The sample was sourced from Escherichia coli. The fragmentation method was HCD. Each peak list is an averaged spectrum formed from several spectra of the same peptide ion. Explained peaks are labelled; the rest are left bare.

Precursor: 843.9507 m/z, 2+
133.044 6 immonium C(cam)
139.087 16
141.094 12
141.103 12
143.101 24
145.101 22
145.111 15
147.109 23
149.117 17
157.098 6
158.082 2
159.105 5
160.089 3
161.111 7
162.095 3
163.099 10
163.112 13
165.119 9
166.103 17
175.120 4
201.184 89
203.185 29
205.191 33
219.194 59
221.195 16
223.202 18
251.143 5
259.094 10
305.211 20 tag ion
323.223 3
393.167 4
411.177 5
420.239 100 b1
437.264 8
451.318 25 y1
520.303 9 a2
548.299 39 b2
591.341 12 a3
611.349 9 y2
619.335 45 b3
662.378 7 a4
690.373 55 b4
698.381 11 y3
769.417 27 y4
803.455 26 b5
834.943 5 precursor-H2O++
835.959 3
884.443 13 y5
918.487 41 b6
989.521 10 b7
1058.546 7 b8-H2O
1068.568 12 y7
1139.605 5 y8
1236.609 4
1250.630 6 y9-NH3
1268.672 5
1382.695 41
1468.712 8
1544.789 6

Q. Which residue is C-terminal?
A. K, that is, lysine.

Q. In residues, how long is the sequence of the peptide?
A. 10 residues in total.

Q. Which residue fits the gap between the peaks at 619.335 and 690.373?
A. Here the gap is 71.038, a match for alanine (A) with its residue mass of 71.037.

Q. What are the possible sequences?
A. {"[+304.2054]-DQAAIDASC[+57.0215]K[+304.2054]": "99%"}

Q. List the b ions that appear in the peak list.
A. b1, b2, b3, b4, b5, b6 and b7.